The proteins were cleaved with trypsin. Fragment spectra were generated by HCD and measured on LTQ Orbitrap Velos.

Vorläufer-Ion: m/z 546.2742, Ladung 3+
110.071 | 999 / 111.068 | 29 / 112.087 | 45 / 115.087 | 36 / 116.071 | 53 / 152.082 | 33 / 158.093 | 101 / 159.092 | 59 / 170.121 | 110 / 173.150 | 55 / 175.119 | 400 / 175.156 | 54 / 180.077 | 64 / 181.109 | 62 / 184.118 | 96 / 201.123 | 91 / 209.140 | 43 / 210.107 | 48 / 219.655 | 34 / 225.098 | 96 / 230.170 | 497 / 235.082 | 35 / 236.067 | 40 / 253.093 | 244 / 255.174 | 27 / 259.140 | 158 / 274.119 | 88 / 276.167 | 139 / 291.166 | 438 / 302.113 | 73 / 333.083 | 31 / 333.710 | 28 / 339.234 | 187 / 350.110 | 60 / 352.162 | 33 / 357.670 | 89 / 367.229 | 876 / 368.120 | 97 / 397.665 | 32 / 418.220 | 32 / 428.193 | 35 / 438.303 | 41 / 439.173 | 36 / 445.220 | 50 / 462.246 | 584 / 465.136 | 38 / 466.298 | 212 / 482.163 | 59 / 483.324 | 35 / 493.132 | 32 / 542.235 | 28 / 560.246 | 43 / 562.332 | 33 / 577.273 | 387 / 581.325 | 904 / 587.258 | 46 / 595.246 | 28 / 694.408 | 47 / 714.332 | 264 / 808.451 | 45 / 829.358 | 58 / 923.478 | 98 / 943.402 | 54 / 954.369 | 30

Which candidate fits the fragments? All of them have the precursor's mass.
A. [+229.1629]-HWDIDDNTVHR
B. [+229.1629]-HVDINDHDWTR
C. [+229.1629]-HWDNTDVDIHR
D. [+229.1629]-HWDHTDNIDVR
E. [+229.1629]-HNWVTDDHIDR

B, i.e. [+229.1629]-HVDINDHDWTR.

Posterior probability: 99%
Explained peaks: 110.071 is imm H; 581.325 is b3; 367.229 is b1; 462.246 is y3; 230.170 is whole tag; 291.166 is b3++; 175.119 is y1; 577.273 is y4; 714.332 is y5; 253.093 is internal DH; 466.298 is b2; 339.234 is a1; 259.140 is y2-NH3; 276.167 is y2; 158.093 is y1-NH3; 923.478 is b6; 368.120 is internal DHD; 184.118 is b1++; 225.098 is internal DH-CO; 357.670 is y5++; 274.119 is internal DW-CO; 302.113 is internal DW; 159.092 is imm W; 482.163 is internal NDHD; 829.358 is y6; 943.402 is y7; 445.220 is y3-NH3; 694.408 is b4; 112.087 is imm R-NH3; 808.451 is b5; 560.246 is y4-NH3; 438.303 is a2; 439.173 is internal HDW